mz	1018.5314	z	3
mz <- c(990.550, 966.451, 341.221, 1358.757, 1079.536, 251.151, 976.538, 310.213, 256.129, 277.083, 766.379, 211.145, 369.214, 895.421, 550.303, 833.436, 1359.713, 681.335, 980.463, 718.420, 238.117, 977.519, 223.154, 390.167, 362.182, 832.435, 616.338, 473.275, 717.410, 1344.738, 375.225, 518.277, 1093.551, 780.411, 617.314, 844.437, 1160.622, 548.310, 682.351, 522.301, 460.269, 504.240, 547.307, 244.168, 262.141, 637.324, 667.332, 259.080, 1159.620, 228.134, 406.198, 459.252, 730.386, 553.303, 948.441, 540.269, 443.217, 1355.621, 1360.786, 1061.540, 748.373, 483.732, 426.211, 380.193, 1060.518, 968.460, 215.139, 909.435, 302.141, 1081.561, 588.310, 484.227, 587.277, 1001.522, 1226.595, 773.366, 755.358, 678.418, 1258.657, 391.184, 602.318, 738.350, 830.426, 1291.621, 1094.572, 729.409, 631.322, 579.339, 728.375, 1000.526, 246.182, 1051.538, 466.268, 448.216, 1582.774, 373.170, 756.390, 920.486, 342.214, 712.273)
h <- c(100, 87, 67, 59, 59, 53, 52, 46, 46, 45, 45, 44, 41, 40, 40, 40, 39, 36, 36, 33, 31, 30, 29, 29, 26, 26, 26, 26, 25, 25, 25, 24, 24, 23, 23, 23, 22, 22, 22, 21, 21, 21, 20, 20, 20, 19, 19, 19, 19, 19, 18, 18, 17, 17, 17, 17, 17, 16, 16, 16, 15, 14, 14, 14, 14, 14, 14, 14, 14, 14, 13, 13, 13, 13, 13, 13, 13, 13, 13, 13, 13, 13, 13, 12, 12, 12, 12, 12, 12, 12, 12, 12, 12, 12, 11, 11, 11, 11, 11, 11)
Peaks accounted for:
223.154  a2
238.117  int(PTG-18)
251.151  b2
256.129  int(PTG)
262.141  y2
310.213  int(PIV)
341.221  int(LNL)
362.182  b3-18
369.214  int(LPTG)
375.225  y3
380.193  b3
390.167  int(IM[Oxidation]E)
406.198  int(VYE[Methyl])
443.217  int(EEAI)
448.216  b8(2+)
466.268  int(PTGIP)
473.275  int(PIVY)
483.732  b9(2+)
518.277  y4
522.301  a5
540.269  b10(2+)
550.303  b5
616.338  int(PIVYE[Methyl])
637.324  b6
681.335  y5
748.373  b7-18
766.379  b7
780.411  y6
895.421  b8
948.441  b9-18
966.451  b9
990.550  y8
1051.538  a10
1061.540  b10-18
1079.536  b10
1226.595  b11
1291.621  b12-64
1355.621  b12
1358.757  y12
Top hit: HLEGLSEEAIM[Oxidation]ELNLPTGIPIVYE[Methyl]LDK
Confidence in the match: 0.90
Modified residues: oxidation on M11 and methylation on E24; Calculated mass: 3052.5679 Da; Mass error: +1.5 ppm; Bonds covered: 17 of 26; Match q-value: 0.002; Protein match: Phosphoglycerate mutase 1 (Pgam1, Q9DBJ1); Organism: Mus musculus; Residues whose order the peaks leave open: H1-L2, G4-L5, L13-L15, P16-I19, P20-I21, D26-K27

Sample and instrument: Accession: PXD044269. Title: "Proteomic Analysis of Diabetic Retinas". Sampled organism(s): Mus musculus. Sample details: strain: C57BL/6J; material: retina; extract: global proteome (no glycan enrichment). Protein digestion was performed with trypsin. Spectra were recorded on LTQ Orbitrap Velos using HCD fragmentation.